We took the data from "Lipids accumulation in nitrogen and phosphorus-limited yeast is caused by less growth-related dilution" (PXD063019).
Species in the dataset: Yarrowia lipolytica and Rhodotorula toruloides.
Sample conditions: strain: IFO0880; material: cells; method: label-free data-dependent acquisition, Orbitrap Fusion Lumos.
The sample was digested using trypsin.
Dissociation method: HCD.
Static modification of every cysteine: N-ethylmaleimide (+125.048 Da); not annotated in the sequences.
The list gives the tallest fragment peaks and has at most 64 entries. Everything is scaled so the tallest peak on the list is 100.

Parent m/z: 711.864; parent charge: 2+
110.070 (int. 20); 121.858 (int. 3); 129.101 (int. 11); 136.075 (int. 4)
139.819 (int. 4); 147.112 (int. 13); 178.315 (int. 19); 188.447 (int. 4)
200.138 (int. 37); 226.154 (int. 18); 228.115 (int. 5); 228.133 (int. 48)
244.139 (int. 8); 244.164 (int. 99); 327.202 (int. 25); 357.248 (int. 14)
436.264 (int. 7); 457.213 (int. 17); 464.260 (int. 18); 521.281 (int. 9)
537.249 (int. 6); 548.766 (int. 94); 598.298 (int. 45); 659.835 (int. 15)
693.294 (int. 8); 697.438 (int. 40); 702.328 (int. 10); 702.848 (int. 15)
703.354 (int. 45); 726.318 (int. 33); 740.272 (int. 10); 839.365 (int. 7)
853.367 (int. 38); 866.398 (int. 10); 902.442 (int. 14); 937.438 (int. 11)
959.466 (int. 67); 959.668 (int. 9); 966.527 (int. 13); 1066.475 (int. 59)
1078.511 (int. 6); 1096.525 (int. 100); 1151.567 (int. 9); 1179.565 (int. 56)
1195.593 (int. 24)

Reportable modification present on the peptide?
Modifications to report: none.

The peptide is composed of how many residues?
13 residues in total.

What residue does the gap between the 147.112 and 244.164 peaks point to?
With a residue mass of 97.053, proline (P) matches the gap of 97.052.

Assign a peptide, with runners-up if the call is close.
NLVHGSEEAELPK (99%)

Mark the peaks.
110.070 immonium H | 129.101 y1-H2O | 147.112 y1 | 200.138 a2 | 226.154 y2-H2O | 228.133 b2 | 244.164 y2 | 327.202 b3 | 357.248 y3 | 436.264 a4 | 464.260 b4 | 521.281 b5 | 548.766 y10(2+) | 598.298 y11(2+) | 702.848 p-H2O(2+) | 703.354 p-NH3(2+) | 866.398 b8 | 902.442 y8 | 937.438 b9 | 959.466 y9 | 1066.475 b10 | 1078.511 y10-H2O | 1096.525 y10 | 1151.567 a11 | 1179.565 b11 | 1195.593 y11

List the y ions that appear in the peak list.
y1, y2, y3, y8, y9, y10 and y11.

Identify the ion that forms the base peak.
Ion: y10. m/z: 1096.525. Corresponds to the last 10 residues (HGSEEAELPK), charge 1+.

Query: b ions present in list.
b2, b3, b4, b5, b8, b9, b10 and b11.

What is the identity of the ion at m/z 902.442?
m/z 902.442 = y8; the last 8 residues (SEEAELPK), charge 1+.